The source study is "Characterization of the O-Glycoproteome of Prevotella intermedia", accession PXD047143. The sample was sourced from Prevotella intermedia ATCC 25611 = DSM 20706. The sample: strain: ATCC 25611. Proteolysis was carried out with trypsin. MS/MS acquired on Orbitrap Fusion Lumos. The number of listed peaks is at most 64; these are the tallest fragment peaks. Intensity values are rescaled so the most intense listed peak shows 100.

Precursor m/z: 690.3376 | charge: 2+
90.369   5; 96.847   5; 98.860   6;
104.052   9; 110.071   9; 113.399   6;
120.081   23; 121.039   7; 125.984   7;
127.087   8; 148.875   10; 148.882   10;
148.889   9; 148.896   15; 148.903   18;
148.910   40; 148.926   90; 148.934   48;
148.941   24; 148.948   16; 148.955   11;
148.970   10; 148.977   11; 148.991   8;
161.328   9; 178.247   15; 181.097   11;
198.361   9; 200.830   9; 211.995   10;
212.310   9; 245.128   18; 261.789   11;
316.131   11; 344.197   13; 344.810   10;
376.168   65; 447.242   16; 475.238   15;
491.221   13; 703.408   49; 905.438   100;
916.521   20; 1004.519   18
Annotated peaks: 104.052 is M immonium; 120.081 is F immonium; 344.197 is internal PFV; 376.168 is b3+; 447.242 is a4+; 475.238 is b4+; 905.438 is y8+; 1004.519 is y9+
Best match: MPFVPETMTAQK
Probability: 0.60
Neutral mass: 1378.661 Da